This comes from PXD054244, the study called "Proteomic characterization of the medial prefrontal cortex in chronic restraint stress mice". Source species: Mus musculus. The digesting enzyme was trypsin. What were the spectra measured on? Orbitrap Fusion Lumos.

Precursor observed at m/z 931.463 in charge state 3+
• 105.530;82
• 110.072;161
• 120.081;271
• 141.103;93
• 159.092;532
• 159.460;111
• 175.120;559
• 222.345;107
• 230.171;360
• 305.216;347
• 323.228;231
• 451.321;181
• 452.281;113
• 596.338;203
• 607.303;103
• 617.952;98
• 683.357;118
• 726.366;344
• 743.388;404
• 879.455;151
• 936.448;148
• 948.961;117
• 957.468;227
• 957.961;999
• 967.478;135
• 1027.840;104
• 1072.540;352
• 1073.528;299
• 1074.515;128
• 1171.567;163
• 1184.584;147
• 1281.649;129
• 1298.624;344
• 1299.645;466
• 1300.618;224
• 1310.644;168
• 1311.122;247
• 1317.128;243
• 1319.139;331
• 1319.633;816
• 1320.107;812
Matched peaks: 120.081 = Imm-F; 159.092 = Imm-W; 175.120 = y1; 305.216 = cleaved tag; 452.281 = b1; 596.338 = b3; 726.366 = y6-NH3; 743.388 = y6; 879.455 = b6; 948.961 = y15-NH3²⁺; 957.468 = y15²⁺; 1072.540 = y9; 1298.624 = y11; 1300.618 = b20-H2O²⁺
Peptide: (+304.21)-FGSPADSWWRPEPTMPPTSWR (prob. 90%)
Mods: a TMTpro tag on the N-terminus
Elemental formula: C123[13C]7H183N31[15N]2O34S
Calculated monoisotopic mass: 2791.3501 Da
Matched intensity: 38%
Cleavages seen: 7 of 20
Observed mass: 2791.367 Da
Order taken from the database: G2-S3, P4-D6, S7-R10, P11-E12, P13-M15, P16-W20